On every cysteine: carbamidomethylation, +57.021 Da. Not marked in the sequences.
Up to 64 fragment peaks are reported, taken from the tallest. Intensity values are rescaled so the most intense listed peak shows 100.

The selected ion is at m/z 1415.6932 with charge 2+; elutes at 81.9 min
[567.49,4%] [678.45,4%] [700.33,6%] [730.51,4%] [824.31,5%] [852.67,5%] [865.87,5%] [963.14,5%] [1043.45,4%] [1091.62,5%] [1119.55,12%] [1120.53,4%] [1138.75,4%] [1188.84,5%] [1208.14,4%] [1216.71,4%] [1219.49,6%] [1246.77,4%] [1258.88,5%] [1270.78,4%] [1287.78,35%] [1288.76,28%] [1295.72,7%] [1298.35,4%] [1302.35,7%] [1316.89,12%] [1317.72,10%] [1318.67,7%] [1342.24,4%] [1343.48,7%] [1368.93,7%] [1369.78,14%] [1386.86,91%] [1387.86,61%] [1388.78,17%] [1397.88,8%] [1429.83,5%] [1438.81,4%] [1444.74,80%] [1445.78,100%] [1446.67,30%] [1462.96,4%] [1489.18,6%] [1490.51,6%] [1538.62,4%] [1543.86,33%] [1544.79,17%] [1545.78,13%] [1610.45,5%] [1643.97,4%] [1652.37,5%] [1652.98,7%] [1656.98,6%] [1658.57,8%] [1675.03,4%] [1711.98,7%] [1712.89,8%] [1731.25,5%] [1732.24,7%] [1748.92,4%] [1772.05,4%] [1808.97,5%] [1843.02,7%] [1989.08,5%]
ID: GAEEILQTFAQVVPDLPWAQGTMGSQG (60%)
Observed mass: 2829.372 Da
Interpreted peaks: 1386.86 is b13 | 1444.74 is y14 | 1387.86 is b13 13C | 1287.78 is b12 | 1543.86 is y15 | 1288.76 is b12 13C | 1544.79 is y15 13C | 1369.78 is b13-NH3 | 1119.55 is y11 | 1712.89 is b16 13C | 1368.93 is b13-H2O | 1711.98 is b16 | 1808.97 is b17 | 1989.08 is y19 | 1120.53 is y11 13C | 1043.45 is b10-NH3 | 1270.78 is b12-NH3

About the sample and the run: The sample was prepared from Cutibacterium granulosum DSM 20700. Enzyme used for proteolysis: trypsin. Precursors were fragmented using CID; instrument: Orbitrap Fusion Lumos. MS2 resolution: low (0.5 m/z tolerance).